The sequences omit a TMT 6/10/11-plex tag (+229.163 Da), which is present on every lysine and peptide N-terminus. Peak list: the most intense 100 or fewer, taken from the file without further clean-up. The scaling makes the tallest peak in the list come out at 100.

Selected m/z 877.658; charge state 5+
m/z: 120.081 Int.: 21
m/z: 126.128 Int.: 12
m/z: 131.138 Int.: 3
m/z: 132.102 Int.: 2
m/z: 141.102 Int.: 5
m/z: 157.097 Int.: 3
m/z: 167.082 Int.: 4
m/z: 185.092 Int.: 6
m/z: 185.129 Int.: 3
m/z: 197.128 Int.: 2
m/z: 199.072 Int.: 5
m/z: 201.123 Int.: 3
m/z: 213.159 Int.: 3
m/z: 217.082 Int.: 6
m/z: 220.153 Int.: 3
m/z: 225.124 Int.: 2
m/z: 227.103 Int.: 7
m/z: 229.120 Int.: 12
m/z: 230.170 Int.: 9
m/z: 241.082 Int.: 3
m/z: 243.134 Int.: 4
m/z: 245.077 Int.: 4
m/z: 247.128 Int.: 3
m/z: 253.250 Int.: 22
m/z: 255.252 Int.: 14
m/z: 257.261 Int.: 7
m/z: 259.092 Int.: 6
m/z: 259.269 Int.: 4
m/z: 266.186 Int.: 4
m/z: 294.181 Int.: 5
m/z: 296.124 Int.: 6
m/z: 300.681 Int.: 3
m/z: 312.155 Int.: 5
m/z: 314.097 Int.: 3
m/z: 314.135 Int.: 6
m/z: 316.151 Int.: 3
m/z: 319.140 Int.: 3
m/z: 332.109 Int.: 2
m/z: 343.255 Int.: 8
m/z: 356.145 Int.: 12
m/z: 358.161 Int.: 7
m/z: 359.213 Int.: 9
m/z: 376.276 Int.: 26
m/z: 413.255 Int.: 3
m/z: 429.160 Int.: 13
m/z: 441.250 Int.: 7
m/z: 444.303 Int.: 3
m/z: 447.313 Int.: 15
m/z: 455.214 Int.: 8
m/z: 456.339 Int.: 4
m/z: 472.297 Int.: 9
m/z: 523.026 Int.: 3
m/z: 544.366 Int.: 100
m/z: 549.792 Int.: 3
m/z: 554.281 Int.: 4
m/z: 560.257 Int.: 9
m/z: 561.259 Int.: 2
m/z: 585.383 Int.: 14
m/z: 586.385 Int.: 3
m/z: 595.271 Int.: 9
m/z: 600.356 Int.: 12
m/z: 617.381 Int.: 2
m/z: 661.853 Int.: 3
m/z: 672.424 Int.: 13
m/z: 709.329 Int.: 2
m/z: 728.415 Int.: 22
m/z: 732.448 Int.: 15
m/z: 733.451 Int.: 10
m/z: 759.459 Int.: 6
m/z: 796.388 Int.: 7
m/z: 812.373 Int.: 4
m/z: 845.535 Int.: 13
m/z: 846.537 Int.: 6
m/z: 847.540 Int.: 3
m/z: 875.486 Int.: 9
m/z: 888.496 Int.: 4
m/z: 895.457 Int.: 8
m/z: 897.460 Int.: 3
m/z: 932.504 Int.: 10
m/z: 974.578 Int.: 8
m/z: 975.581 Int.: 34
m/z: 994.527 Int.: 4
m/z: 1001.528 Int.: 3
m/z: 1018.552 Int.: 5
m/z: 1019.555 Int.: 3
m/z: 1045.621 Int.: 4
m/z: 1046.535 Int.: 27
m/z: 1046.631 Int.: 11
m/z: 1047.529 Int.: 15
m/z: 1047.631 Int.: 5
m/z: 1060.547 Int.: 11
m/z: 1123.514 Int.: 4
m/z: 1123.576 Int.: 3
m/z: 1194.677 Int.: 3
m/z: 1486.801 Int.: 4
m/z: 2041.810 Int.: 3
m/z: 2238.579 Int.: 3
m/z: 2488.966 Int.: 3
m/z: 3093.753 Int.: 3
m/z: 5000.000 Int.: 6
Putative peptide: EIQQFGNPPVFPEEVVEELESVAIVESVGDESGAPAK (0.90)
PTMs: only the fixed ones | Formula: C190[13C]8H309N43[15N]2O66 | Monoisotopic mass: 4383.2415 Da | Intensity explained: 44% | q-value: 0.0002 | Source protein: leucine--tRNA ligase (KIW84_054755, A0A9D5AIW8) | Position in protein: 138-174 | Taxon: Pisum sativum | Neutral mass: 4383.254 Da | Stretches of unproven order: N7-F11, P12-V28, G29-D30, G33-A34
Peaks accounted for: 120.081 F immonium, 126.128 reporter, 131.138 reporter, 230.170 cleaved tag, 294.181 internal PPV, 314.097 internal DES-H2O, 316.151 internal ESV, 319.140 internal FGN, 332.109 internal DES, 356.145 internal PEE, 358.161 internal EEV, 359.213 b1, 376.276 y1, 441.250 internal PPVF, 444.303 a2, 447.313 y2, 455.214 internal PEEV, 472.297 b2, 544.366 y3, 554.281 internal PEEVV, 600.356 b3, 672.424 y5, 728.415 b4, 759.459 y6, 875.486 b5, 888.496 y7, 932.504 b6, 1060.547 y9, 1486.801 b11
Probable co-eluting peptide: IIEFLEAFPSEDL, charge 2, m/z 876.47; its peaks: 132.102 y1, 247.128 y2, 456.339 b2, 560.257 y5, 585.383 b3, 732.448 b4, 845.535 b5, 974.578 b6

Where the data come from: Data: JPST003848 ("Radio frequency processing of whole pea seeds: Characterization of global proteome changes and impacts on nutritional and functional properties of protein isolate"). Organism of origin: Lathyrus oleraceus subsp. oleraceus. Recorded for this sample: material: seed protein isolate. The protease here was trypsin. Instrument for these spectra: Q Exactive.